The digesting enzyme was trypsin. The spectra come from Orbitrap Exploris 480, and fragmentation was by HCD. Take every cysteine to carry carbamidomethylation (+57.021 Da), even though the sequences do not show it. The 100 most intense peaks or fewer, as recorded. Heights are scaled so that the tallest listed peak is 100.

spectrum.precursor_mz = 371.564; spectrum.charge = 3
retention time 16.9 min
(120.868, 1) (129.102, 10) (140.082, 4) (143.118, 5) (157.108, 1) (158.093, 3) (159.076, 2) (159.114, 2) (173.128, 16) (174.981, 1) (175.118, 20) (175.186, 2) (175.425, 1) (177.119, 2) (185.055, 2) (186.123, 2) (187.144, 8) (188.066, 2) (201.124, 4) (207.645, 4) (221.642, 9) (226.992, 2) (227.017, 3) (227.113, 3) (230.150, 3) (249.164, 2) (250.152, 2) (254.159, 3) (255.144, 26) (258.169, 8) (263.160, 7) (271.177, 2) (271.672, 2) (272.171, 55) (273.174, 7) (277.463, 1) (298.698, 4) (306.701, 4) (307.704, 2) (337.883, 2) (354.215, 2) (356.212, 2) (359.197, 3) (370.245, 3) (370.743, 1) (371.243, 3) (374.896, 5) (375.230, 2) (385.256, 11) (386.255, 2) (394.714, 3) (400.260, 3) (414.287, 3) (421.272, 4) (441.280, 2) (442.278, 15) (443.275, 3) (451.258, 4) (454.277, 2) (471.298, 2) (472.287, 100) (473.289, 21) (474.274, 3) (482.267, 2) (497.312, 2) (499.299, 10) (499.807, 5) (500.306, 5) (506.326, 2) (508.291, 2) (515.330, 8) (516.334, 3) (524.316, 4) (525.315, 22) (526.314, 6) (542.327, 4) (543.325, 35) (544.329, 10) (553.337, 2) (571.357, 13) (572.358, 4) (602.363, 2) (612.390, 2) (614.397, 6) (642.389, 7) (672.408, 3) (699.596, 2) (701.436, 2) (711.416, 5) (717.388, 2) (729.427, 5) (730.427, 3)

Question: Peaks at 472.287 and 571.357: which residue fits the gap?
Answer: gap=99.070; residue=valine (V); residue mass=99.068

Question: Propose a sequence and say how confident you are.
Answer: KVTVNVLSPR (prob. 95%)

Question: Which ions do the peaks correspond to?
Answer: 157.108 (y1-H2O), 158.093 (y1-NH3), 173.128 (internal VT-CO), 175.118 (y1), 201.124 (internal VT), 254.159 (y2-H2O), 255.144 (y2-NH3), 271.672 (b5(2+)), 272.171 (y2), 273.174 (y2+i), 454.277 (y4-H2O), 472.287 (y4), 473.289 (y4+i), 524.316 (b5-H2O), 542.327 (b5), 553.337 (y5-H2O), 571.357 (y5), 572.358 (y5+i)